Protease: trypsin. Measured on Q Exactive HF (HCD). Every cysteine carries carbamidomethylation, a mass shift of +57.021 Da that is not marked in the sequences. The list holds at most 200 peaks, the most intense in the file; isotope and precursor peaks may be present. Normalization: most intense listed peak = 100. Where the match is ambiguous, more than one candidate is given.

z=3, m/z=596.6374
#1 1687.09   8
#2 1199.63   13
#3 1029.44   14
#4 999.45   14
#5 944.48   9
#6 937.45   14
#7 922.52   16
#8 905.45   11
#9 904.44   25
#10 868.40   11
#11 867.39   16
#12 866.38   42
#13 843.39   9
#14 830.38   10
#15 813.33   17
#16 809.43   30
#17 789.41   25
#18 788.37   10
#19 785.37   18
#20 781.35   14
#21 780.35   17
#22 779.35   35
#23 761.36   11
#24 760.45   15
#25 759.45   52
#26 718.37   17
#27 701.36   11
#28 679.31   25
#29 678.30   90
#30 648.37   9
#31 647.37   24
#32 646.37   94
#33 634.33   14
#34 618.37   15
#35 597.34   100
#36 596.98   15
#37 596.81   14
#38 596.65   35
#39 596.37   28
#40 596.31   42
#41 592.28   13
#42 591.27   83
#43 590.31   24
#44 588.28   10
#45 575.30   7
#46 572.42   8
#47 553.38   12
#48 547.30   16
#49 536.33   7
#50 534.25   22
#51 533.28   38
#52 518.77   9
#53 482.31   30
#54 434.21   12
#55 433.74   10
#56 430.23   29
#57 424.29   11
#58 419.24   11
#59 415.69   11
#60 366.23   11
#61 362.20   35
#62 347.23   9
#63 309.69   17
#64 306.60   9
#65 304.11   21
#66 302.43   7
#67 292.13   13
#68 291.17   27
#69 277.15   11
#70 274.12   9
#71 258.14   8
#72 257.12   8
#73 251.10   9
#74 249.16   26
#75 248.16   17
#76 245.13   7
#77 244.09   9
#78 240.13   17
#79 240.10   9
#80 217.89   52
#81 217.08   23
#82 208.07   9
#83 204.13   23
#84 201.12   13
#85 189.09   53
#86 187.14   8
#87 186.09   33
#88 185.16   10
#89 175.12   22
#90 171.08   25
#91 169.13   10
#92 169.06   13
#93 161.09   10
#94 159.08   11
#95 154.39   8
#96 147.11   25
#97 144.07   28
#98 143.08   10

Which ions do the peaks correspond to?
| m/z | ion |
|---|---|
| 147.11 | y1 +K |
| 204.13 | y2 +G |
| 291.17 | y3 +S |
| 362.20 | y4 +A |
| 534.25 | y6 +GD |
| 591.27 | y7 +G |
| 678.30 | y8 +S |
| 779.35 | y9 +T |
| 866.38 | y10 +S |
| 1029.44 | y11 +Y |
| 419.24 | b4 |
| 547.30 | b5 +Q |
| 646.37 | b6 +V |
| 759.45 | b7 +L |
| 922.52 | b8 +Y |
| 590.31 | b11-H2O²⁺ |
| 618.37 | a6 |
| 244.09 | int GDA |
| 434.21 | int PAHQ |
| 533.28 | int PAHQV |
| 592.28 | y7 isotope |
| 647.37 | b6 isotope |
| 648.37 | b6 2nd isotope |
| 679.31 | y8 isotope |
| 867.39 | y10 isotope |

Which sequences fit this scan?
* IPAHQVLYSTSGGDASGK: 99%

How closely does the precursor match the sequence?
The computed m/z is 596.6356; the error is therefore +3.0 ppm.

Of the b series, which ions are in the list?
b4, b5, b6, b7 and b8.

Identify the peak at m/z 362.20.
m/z 362.20 is identified as y4, representing the last 4 residues (ASGK), charge 1+.

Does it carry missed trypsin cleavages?
None.